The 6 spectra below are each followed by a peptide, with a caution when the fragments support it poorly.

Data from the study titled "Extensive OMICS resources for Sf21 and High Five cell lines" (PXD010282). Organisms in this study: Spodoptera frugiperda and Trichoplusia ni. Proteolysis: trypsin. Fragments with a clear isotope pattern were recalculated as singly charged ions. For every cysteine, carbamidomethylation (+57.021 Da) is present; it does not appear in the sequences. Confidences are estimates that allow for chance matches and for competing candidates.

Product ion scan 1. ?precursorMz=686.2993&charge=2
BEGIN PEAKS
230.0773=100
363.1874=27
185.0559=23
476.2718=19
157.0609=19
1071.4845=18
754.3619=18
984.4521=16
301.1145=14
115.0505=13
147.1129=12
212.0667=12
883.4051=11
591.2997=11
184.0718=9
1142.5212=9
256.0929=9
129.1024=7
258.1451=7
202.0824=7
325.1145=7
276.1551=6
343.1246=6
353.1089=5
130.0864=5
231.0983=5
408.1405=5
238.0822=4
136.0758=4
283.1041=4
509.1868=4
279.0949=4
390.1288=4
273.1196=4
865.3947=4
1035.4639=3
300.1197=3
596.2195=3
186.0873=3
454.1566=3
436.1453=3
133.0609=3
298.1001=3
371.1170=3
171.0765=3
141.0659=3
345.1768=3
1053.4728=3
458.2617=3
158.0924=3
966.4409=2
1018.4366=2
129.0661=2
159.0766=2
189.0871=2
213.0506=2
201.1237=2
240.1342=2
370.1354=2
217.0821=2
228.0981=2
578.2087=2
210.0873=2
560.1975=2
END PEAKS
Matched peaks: 147.1129 is y1, 276.1551 is y2, 363.1874 is y3, 476.2718 is y4, 591.2997 is y5, 754.3619 is y6, 883.4051 is y7, 984.4521 is y8, 1071.4845 is y9, 1142.5212 is y10, 230.0773 is b2, 301.1145 is b3, 129.1024 is y1-H2O, 130.0864 is y1-NH3, 258.1451 is y2-H2O, 345.1768 is y3-H2O, 458.2617 is y4-H2O, 865.3947 is y7-H2O, 966.4409 is y8-H2O, 1053.4728 is y9-H2O, 212.0667 is b2-H2O, 213.0506 is b2-NH3, 283.1041 is b3-H2O, 370.1354 is b4-H2O, 371.1170 is b4-NH3, 202.0824 is a2, 273.1196 is a3, 141.0659 is int AS-H2O, 159.0766 is int AS, 171.0765 is int ST-H2O, 189.0871 is int ST, 201.1237 is int LS, 217.0821 is int SE, 231.0983 is int TE, 390.1288 is int EYD-H2O, 408.1405 is int EYD, 509.1868 is int TEYD, 136.0758 is imm. Y
Ranked matches:
1) NN[Deamidated]ASTEYDLSEK	uncertain
2) N[Deamidated]NASTEYDLSEK	uncertain
The peaks do not settle the modification site.

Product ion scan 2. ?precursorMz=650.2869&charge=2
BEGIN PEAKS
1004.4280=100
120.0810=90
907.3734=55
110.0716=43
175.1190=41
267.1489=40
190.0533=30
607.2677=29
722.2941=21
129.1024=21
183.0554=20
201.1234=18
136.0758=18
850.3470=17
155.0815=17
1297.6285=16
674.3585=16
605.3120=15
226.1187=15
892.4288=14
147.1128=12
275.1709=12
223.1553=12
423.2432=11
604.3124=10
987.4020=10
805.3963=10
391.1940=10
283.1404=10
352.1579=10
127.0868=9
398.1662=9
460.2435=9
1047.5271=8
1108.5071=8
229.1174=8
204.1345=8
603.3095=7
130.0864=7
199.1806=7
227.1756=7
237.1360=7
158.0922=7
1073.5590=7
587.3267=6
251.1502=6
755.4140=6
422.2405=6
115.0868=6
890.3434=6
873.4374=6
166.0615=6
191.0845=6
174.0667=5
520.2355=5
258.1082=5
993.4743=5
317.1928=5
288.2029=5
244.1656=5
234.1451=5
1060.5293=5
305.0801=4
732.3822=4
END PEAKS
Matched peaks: 175.1190 is y1, 391.1940 is y3, 520.2355 is y4, 607.2677 is y5, 722.2941 is y6, 850.3470 is y7, 907.3734 is y8, 1004.4280 is y9, 158.0922 is y1-NH3, 890.3434 is y8-NH3, 987.4020 is y9-NH3, 267.1489 is a2, 127.0868 is int PG-CO, 155.0815 is int PG, 283.1404 is int PGQ, 398.1662 is int PGQD, 120.0810 is imm. F
Ranked matches:
1) FFPGQDSESER picked at isotope +1	secure
Intensity explained: 50%
Residues the ladder does not order: S9-E10

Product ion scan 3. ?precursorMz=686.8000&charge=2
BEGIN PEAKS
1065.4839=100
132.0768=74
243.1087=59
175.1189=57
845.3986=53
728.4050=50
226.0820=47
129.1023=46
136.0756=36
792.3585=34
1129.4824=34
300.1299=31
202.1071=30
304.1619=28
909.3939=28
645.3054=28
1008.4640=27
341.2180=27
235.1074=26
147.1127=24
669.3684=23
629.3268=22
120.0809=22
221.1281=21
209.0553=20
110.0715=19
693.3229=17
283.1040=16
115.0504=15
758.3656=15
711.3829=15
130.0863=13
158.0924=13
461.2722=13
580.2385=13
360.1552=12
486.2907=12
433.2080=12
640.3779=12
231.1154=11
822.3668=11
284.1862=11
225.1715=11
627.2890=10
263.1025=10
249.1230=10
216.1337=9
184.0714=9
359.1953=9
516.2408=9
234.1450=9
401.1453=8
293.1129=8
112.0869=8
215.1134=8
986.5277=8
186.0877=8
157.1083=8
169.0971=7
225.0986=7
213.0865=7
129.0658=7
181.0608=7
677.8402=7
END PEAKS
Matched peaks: 175.1189 is y1, 304.1619 is y2, 433.2080 is y3, 580.2385 is y4, 693.3229 is y5, 822.3668 is y6, 909.3939 is y7, 1129.4824 is y9, 243.1087 is b2, 300.1299 is b3, 792.3585 is b7, 157.1083 is y1-H2O, 158.0924 is y1-NH3, 516.2408 is y4-CH4SO, 629.3268 is y5-CH4SO, 758.3656 is y6-CH4SO, 845.3986 is y7-CH4SO, 1008.4640 is y8-CH4SO, 1065.4839 is y9-CH4SO, 225.0986 is b2-H2O, 226.0820 is b2-NH3, 283.1040 is b3-NH3, 215.1134 is a2, 112.0869 is imm. R-NH3, 136.0756 is imm. Y
Ranked matches:
1) NQGYSELM[Oxidation]EER picked at isotope +1	secure
Intensity explained: 51%
Residues the ladder does not order: N1-Q2

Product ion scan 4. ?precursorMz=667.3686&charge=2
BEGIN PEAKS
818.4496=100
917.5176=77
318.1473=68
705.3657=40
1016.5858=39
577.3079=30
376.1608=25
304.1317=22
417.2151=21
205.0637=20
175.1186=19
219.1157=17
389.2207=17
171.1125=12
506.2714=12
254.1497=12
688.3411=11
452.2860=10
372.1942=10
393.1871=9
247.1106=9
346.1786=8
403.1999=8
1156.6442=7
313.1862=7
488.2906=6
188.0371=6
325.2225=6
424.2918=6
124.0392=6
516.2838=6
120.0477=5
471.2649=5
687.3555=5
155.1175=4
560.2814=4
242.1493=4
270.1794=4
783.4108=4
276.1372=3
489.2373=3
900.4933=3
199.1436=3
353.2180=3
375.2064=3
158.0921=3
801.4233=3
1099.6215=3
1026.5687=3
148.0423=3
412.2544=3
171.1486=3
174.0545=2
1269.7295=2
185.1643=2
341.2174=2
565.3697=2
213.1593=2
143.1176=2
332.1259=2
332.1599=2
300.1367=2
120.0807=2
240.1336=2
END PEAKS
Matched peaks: 175.1186 is y1, 393.1871 is y2, 506.2714 is y3, 577.3079 is y4, 705.3657 is y5, 818.4496 is y6, 917.5176 is y7, 1016.5858 is y8, 171.1125 is b2, 318.1473 is b3, 417.2151 is b4, 516.2838 is b5, 158.0921 is y1-NH3, 376.1608 is y2-NH3, 560.2814 is y4-NH3, 688.3411 is y5-NH3, 801.4233 is y6-NH3, 900.4933 is y7-NH3, 1099.6215 is y9-CH4SO, 1156.6442 is y10-CH4SO, 254.1497 is b3-CH4SO, 300.1367 is b3-H2O, 353.2180 is b4-CH4SO, 452.2860 is b5-CH4SO, 565.3697 is b6-CH4SO, 143.1176 is a2, 389.2207 is a4, 488.2906 is a5, 171.1486 is int VV-CO, 185.1643 is int VL-CO, 199.1436 is int VV, 205.0637 is int GM[Oxidation], 213.1593 is int VL, 219.1157 is int M[Oxidation]V-CO, 242.1493 is int LQ, 247.1106 is int M[Oxidation]V, 304.1317 is int GM[Oxidation]V, 313.1862 is int LQA, 332.1599 is int LW[Dioxidation], 341.2174 is int VLQ, 346.1786 is int M[Oxidation]VV, 403.1999 is int ALW[Dioxidation], 412.2544 is int VLQA
Ranked matches:
1) LGM[Oxidation]VVLQALW[Dioxidation]R	probable
Precursor error: +0.2 ppm
Intensity explained: 88%
Residues the ladder does not order: L1-G2

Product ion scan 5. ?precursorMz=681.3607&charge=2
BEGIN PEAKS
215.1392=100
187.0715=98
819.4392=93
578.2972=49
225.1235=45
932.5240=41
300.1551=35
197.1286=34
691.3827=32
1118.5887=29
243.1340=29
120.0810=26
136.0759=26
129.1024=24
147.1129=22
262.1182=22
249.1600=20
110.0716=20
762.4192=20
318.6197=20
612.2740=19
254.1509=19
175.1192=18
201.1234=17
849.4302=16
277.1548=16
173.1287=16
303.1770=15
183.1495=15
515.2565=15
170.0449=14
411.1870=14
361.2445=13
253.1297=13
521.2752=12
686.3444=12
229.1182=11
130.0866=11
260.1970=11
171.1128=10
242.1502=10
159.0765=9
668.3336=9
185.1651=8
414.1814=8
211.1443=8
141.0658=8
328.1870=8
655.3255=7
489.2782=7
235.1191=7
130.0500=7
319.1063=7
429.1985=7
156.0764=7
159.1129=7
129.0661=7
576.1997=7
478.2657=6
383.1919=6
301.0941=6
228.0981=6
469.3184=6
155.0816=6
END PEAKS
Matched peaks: 147.1129 is y1, 260.1970 is y2, 361.2445 is y3, 521.2752 is y4, 578.2972 is y5, 691.3827 is y6, 762.4192 is y7, 819.4392 is y8, 932.5240 is y9, 1118.5887 is y11, 243.1340 is b2, 300.1551 is b3, 429.1985 is b4, 129.1024 is y1-H2O, 130.0866 is y1-NH3, 225.1235 is b2-H2O, 411.1870 is b4-H2O, 215.1392 is a2, 129.0661 is int GA, 159.0765 is int GE-CO, 171.1128 is int LG, 187.0715 is int GE, 242.1502 is int LGA, 301.0941 is int GCT-H2O, 319.1063 is int GCT
Ranked matches:
1) ELGELGALGCTIK picked at isotope +1	secure
Intensity explained: 59%
Residues the ladder does not order: E1-L2

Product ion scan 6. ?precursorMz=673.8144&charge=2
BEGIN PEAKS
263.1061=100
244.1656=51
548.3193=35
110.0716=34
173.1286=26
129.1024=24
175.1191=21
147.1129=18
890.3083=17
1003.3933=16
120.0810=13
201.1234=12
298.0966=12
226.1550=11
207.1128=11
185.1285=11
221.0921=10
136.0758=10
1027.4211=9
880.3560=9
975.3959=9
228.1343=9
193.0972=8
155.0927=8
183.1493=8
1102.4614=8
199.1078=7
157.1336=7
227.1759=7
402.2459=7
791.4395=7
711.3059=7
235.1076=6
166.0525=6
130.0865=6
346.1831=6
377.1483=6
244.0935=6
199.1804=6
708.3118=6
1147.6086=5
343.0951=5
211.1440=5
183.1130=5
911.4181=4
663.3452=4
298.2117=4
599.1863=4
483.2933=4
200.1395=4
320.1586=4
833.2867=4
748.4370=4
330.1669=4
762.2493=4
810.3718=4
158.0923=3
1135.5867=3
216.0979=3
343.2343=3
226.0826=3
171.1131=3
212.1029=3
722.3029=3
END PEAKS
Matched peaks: 147.1129 is y1, 244.1656 is y2, 343.2343 is y3, 298.0966 is b2, 599.1863 is b5, 762.2493 is b6, 833.2867 is b7, 890.3083 is b8, 1003.3933 is b9, 1102.4614 is b10, 129.1024 is y1-H2O, 130.0865 is y1-NH3, 226.1550 is y2-H2O, 975.3959 is a9, 110.0716 is imm. H, 136.0758 is imm. Y
Ranked matches:
1) HCGEDYAGLVPK picked at isotope +1	secure
Intensity explained: 34%
Residues the ladder does not order: H1-C2, G3-D5